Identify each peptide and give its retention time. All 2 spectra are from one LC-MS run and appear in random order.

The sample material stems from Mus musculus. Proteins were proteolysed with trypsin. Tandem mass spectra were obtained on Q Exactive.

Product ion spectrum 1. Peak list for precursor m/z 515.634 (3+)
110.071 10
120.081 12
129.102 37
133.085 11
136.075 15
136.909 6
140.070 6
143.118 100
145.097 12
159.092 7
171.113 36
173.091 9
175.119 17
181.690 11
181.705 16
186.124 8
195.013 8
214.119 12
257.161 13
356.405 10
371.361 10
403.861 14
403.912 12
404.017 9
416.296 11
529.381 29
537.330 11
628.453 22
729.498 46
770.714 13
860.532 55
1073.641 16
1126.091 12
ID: GIETAGGVMTVLIKR, 90% / GLETAGGVMTVLIKR, 5%
Mass alone cannot separate the I and L versions.
Peak identities, taking the likeliest candidate:
ion	m/z
a2	143.12
int(TA-CO)	145.10
b2	171.11
int(TA)	173.09
y1	175.12
int(GGV)	214.12
y3	416.30
y4	529.38
y10^2	537.33
y5	628.45
y6	729.50
y7	860.53
y10	1073.64
RT (min): 61.5

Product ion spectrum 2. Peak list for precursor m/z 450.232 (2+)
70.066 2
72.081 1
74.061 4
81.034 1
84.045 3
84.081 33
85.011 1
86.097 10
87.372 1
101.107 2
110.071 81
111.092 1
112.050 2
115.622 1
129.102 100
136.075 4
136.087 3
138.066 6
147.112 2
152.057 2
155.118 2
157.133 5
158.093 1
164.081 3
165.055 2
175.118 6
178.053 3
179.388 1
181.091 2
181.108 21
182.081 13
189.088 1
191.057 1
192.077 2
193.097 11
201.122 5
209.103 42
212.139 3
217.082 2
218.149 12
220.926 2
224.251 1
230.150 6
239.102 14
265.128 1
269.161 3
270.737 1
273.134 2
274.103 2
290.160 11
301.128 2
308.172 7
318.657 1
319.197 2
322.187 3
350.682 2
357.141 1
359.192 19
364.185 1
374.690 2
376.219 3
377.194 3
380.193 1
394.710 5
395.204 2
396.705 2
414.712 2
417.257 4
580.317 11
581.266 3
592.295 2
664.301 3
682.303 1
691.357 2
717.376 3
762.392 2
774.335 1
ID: HAVSEGTKA, 99%
Peak identities:
ion	m/z
Imm-V	72.08
Imm-T	74.06
Imm-E-H2O	84.05
Imm-K-NH3	84.08
Imm-K	101.11
Imm-H	110.07
a2	181.11
int(SE-CO)	189.09
y2-NH3	201.12
b2	209.10
int(TK-H2O)	212.14
int(SE)	217.08
y2	218.15
int(TK)	230.15
int(SEG)	274.10
b3-H2O	290.16
b3	308.17
y3	319.20
y4-NH3	359.19
y4	376.22
b4-H2O	377.19
b4	395.20
b8-H2O^2	396.71
b6	581.27
y6	592.30
b7-H2O	664.30
y7	691.36
y8	762.39
RT (min): 1.7